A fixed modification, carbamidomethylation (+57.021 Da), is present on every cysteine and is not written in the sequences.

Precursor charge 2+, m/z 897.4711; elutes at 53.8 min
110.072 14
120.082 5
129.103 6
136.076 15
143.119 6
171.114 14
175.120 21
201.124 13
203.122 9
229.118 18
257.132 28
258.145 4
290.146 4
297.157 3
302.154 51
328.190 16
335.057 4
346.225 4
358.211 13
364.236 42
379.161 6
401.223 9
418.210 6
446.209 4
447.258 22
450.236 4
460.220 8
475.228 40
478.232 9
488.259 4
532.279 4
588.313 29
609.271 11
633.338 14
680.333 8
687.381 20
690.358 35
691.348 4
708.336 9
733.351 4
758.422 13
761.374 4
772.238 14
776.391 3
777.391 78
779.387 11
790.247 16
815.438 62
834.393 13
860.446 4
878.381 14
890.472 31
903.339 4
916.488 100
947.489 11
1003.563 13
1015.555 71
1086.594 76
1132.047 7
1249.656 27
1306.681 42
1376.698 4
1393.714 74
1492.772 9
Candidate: GLMVSGYAVTGAVLGQDR
Confidence in the match: 99%
Mods: none
Molecular formula: C77H128N22O25S
Calculated mass: 1792.9142 Da
Error: +7.5 ppm
Cleavages seen: 16 of 17
Source protein: Spermatogenesis-associated protein 20 (SPATA20, Q8TB22)
Residues: 510-527
Organism: Homo sapiens
Stretches of unproven order: G1-L2
Annotated peaks:
110.072 14 none
120.082 5 none
129.103 6 none
136.076 15 immonium Y
143.119 6 a2
171.114 14 b2
175.120 21 y1
201.124 13 VT internal
203.122 9 none
229.118 18 none
257.132 28 none
258.145 4 VTG internal
290.146 4 y2
297.157 3 none
302.154 51 b3
328.190 16 none
335.057 4 none
346.225 4 none
358.211 13 none
364.236 42 none
379.161 6 SGYA internal
401.223 9 b4
418.210 6 y3
446.209 4 none
447.258 22 none
450.236 4 y9-NH3^2
460.220 8 none
475.228 40 y4
478.232 9 none
488.259 4 b5
532.279 4 none
588.313 29 y5
609.271 11 none
633.338 14 none
680.333 8 none
687.381 20 y6
690.358 35 none
691.348 4 none
708.336 9 b7
733.351 4 none
758.422 13 y7
761.374 4 b8-H2O
772.238 14 none
776.391 3 none
777.391 78 none
779.387 11 b8
790.247 16 none
815.438 62 y8
834.393 13 none
860.446 4 b9-H2O
878.381 14 none
890.472 31 none
903.339 4 none
916.488 100 y9
947.489 11 none
1003.563 13 none
1015.555 71 y10
1086.594 76 y11
1132.047 7 none
1249.656 27 y12
1306.681 42 y13
1376.698 4 none
1393.714 74 y14
1492.772 9 y15

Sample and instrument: This sample is of Homo sapiens origin. How were the ions fragmented? By HCD.